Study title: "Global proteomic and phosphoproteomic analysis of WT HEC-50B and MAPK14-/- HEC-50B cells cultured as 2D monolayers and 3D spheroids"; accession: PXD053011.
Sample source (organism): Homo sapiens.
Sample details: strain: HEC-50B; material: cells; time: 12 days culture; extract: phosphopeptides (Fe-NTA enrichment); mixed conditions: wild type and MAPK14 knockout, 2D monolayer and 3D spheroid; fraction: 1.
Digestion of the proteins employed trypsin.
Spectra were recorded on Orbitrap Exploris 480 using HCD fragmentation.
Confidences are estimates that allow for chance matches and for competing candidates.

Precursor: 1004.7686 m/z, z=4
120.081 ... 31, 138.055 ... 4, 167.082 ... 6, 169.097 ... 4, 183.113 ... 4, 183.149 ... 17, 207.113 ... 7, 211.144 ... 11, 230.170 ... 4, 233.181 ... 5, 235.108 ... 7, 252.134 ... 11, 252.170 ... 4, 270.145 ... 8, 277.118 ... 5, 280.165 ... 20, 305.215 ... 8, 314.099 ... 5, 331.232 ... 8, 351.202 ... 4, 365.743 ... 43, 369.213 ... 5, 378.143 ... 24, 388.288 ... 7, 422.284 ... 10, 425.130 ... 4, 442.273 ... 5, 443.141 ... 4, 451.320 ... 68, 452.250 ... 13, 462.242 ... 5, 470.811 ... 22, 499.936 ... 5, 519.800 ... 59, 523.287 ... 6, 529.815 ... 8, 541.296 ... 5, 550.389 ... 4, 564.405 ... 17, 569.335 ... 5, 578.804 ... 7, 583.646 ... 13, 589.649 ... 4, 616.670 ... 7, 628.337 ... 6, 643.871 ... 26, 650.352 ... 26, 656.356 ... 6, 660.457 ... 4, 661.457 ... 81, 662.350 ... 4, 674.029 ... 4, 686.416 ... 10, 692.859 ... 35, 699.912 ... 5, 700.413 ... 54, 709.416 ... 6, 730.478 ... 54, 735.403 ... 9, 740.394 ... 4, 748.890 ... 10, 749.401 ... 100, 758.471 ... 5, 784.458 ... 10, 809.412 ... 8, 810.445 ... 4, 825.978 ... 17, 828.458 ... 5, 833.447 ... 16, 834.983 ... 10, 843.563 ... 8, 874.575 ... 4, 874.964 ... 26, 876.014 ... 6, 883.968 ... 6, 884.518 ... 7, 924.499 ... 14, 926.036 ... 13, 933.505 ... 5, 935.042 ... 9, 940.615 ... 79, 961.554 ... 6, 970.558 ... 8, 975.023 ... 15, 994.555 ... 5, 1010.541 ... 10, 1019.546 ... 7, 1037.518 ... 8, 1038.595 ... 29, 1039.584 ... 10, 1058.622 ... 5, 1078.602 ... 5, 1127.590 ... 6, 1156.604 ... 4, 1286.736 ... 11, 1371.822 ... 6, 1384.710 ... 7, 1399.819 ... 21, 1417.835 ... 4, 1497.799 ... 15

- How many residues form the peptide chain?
  A total of 27 residues.

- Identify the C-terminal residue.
  Lysine (K)

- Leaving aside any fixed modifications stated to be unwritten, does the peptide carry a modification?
  Affirmative: a TMTpro tag on the N-terminus, a TMTpro tag on K2, phosphorylation on S3, phosphorylation on S24 and a TMTpro tag on K27.

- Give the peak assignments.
  y(1) +K(tmtpro) at 451.32; y(2) +L at 564.41; y(3) +P at 661.46; y(3)^2 at 331.23; y(4) +S(ph) at 828.46; y(6) +PL at 1038.60; y(6)^2 at 519.80; y(7)^2 +V at 569.34; b(1) +(tmtpro)-H at 442.27; b(2) +K(tmtpro) at 874.58; b(4) +S(ph)D at 1156.60; b(4)^2 at 578.80; b(5)^2 +V at 628.34; b(6) +E at 1384.71; b(6)^2 at 692.86; b(6)^3 at 462.24; b(7) +I at 1497.80; b(7)^2 at 749.40; b(7)^3 at 499.94; b(9)^2 +PA at 833.45; b(10)^2 +T at 883.97; b(10)^3 at 589.65; b(11)^2 +V at 933.51; b(12)^3 +T at 656.36; b(13)^2 +A at 1019.55; y(4)-98 at 730.48; y(4)-18 at 810.45; y(4)-98^2 at 365.74; y(5)-98 at 843.56; y(5)-98^2 at 422.28; y(6)-98 at 940.62; y(6)-98^2 at 470.81; b(4)-98 at 1058.62; b(4)-98^2 at 529.82; b(6)-98 at 1286.74; b(6)-98^2 at 643.87; b(7)-98 at 1399.82; b(7)-98^2 at 700.41; b(7)-18^2 at 740.39; b(9)-98^2 at 784.46; b(10)-98^2 at 834.98; b(10)-18^2 at 874.96; b(11)-98^2 at 884.52; b(12)-98^2 at 935.04; b(12)-18^2 at 975.02; b(13)-98^2 at 970.56; b(13)-18^2 at 1010.54; b(15)-18^2 at 1127.59; int PA at 169.10; int IP-28 at 183.15; int FS-28 at 207.11; int IP at 211.14; int FS at 235.11; int PAT-18 at 252.13; int PAT at 270.15; int FE at 277.12; int PATV at 369.21; int PLS(ph) at 378.14; int PATVTA at 541.30; immonium F at 120.08; whole tag at 305.22

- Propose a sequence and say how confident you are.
  (tmtpro)-HK(tmtpro)S(ph)DVEIPATVTAFSFEDDTVPLS(ph)PLK(tmtpro) (99%)